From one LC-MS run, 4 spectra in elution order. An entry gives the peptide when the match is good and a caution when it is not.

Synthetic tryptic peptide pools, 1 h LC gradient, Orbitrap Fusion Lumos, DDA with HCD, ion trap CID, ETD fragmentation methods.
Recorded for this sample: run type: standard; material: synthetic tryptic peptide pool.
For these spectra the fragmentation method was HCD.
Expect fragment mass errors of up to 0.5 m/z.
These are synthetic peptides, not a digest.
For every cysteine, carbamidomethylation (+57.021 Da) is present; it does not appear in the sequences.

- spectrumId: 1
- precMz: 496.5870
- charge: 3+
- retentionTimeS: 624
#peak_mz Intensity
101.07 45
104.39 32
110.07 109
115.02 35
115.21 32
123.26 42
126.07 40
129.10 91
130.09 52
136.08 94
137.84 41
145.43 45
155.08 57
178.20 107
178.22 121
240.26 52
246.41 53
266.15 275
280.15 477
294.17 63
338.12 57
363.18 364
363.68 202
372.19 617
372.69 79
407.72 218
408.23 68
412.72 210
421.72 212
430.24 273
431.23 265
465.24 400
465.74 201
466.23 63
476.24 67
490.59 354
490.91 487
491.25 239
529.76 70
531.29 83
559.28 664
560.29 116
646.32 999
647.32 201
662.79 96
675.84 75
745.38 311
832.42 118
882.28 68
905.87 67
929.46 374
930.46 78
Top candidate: GVDEASADLVVWAR (low, 60%)
Measured neutral mass: 1486.739 Da
Explained peaks: 559.28 = b6+ | 372.19 = y6++ | 490.91 = p-H2O+++ | 280.15 = b6++ | 465.24 = y8++ | 929.46 = y8+ | 745.38 = b8+ | 266.15 = y4++ | 560.29 = b6+ isotope | 129.10 = a2+ | 531.29 = y4+ | 930.46 = y8+ isotope

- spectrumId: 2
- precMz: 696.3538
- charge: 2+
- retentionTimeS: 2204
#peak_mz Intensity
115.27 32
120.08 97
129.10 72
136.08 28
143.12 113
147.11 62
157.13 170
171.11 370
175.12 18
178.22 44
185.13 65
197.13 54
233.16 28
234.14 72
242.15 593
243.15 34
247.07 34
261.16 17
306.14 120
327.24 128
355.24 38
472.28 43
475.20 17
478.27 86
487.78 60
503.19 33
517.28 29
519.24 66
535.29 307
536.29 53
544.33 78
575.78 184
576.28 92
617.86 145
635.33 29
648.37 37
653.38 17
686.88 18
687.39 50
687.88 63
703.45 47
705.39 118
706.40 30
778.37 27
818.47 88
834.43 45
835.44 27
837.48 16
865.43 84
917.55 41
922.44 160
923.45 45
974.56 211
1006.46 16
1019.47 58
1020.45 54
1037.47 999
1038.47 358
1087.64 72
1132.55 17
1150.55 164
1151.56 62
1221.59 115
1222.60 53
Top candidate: KLLNNHHDDASK (moderate, 80%)
Measured neutral mass: 1390.693 Da
Explained peaks: 1037.47 = y9+ | 242.15 = b2+ | 1038.47 = y9+ isotope | 535.29 = y5+ | 575.78 = y10++ | 1150.55 = y10+ | 327.24 = a3+ | 544.33 = b9++ | 1087.64 = b9+ | 234.14 = y2+ | 129.10 = y1-H2O+ | 519.24 = y9++ | 1151.56 = y10+ isotope | 147.11 = y1+ | 1019.47 = y9-H2O+ | 536.29 = y5+ isotope | 687.39 = p-H2O++ | 703.45 = b6-NH3+ | 355.24 = b3+ | 517.28 = y5-H2O+ | 1132.55 = y10-H2O+

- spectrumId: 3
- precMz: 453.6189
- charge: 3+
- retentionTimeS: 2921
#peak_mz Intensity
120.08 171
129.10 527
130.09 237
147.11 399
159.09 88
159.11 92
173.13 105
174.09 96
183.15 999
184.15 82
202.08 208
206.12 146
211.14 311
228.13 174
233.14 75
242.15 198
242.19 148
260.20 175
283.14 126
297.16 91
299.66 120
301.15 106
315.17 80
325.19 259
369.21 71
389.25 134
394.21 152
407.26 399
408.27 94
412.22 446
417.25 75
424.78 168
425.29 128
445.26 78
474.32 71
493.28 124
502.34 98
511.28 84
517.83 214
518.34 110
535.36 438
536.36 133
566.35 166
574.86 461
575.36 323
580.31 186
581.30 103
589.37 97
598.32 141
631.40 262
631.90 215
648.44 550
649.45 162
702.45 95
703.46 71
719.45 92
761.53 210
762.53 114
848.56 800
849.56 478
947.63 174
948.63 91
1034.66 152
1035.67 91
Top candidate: TALAIKIMEKIK (high, 85%)
Measured neutral mass: 1357.835 Da
Order taken from the database: T1-A2, L3-I5, M8-K10
Explained peaks: 648.44 = y5+ | 129.10 = y1-H2O+ | 147.11 = y1+ | 631.40 = y5-NH3+ | 761.53 = y6+ | 242.15 = y2-H2O+ | 260.20 = y2+ | 649.45 = y5+ isotope | 299.66 = b6++ | 762.53 = y6+ isotope | 173.13 = b2+ | 445.26 = y7++

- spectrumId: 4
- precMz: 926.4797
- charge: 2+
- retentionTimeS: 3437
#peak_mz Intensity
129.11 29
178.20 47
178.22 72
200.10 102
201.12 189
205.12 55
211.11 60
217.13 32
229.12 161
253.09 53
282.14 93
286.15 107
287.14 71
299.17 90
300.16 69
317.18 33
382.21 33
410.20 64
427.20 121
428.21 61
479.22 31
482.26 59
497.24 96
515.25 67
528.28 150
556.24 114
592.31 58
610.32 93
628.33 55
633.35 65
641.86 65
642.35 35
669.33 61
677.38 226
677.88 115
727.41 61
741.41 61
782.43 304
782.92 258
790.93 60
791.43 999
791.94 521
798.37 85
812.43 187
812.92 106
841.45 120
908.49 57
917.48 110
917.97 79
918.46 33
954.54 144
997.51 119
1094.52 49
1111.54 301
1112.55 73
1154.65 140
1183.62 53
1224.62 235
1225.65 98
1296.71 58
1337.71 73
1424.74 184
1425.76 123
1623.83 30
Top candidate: EARNVVAVGTGGRGTHDR (very high, 99%)
Measured neutral mass: 1850.945 Da
Order taken from the database: E1-A2, R3-V5, A7-T10, R13-G14, H16-R18
Explained peaks: 1111.54 = b12+ | 201.12 = b2+ | 528.28 = y4+ | 1425.76 = b15+ | 427.20 = y3+ | 997.51 = b10+ | 917.48 = p-H2O++ | 798.37 = y7+ | 641.86 = y13++ | 410.20 = y3-NH3+ | 741.41 = y6+ | 669.33 = b6+ | 592.31 = y12++ | 1296.71 = a14+ | 1183.62 = y12+